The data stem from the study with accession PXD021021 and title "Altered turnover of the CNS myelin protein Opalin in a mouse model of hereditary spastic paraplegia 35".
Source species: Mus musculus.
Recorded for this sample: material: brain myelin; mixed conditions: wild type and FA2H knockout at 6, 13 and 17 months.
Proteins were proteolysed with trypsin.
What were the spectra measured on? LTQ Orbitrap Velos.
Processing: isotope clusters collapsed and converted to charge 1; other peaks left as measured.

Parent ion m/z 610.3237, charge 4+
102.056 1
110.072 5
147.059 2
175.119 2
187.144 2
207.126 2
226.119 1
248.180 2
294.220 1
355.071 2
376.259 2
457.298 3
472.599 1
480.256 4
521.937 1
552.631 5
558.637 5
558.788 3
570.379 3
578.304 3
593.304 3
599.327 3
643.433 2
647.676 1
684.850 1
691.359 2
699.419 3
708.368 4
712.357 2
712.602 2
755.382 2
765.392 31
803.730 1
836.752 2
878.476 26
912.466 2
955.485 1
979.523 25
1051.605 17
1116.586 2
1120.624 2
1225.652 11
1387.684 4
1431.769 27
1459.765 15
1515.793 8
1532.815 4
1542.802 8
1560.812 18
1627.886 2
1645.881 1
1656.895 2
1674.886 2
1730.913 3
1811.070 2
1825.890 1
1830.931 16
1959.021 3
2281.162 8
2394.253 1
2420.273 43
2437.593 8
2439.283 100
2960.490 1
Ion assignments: 175.119 [y1+], 480.256 [y4+], 708.368 [y6+], 765.392 [y7+], 878.476 [y8+], 979.523 [y9+], 1116.586 [y10+], 1387.684 [y12+], 294.220 [b1++], 1051.605 [b5+], 1225.652 [b6+], 1459.765 [b8+], 1560.812 [b9+], 558.637 [b10+++], 1730.913 [b11+], 1959.021 [b13+], 1542.802 [b9-H2O+], 1431.769 [a8+], 1532.815 [a9+], 102.056 [immonium E], 110.072 [immonium H]
Candidate: [+229.1629]-K[+229.1629]FMADC[+71.0371]PHTIGVEFGTR
Est. probability: 99%
Alternative assignments: none in contention
Modified residues: a TMT 6/10/11-plex tag on the N-terminus, a TMT 6/10/11-plex tag on K1 and propionamide on C6
Formula: C103[13C]8H174N26[15N]2O29S2
Monoisotopic mass: 2437.2652 Da
From protein: Ras-related protein Rab-14 (Rab14, Q91V41)
Residues: 35-51
Organism: Mus musculus
Precursor neutral mass: 2437.266 Da
Residues the ladder does not order: F2-D5, V12-E13, F14-T16